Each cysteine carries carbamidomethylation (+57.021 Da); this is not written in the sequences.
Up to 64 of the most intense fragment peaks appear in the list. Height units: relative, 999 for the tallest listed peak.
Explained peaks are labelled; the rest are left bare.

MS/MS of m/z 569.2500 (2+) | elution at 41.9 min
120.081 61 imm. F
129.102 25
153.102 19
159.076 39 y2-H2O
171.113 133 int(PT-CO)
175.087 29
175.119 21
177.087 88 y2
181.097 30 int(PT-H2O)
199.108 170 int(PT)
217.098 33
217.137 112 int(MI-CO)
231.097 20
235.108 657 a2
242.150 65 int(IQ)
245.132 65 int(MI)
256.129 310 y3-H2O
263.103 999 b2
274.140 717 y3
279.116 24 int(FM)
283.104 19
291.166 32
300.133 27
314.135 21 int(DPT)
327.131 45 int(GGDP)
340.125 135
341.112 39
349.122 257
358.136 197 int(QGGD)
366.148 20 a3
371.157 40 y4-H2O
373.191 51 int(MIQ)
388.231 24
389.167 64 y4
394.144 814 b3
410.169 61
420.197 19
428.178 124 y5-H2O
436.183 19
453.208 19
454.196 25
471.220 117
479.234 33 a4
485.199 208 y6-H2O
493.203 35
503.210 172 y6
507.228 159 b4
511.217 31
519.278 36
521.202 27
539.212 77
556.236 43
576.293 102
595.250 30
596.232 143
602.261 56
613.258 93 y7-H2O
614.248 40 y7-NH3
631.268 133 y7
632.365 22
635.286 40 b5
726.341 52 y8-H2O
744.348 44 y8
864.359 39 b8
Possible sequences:
1) DFMIQGGDPTG [very strong, 99%]
Mods: none; Monoisotopic mass: 1136.4808 Da; Precursor error: +4.1 ppm; Backbone bonds with an ion: 7 of 10

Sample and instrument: The sample material stems from Homo sapiens. Precursor fragmentation: HCD.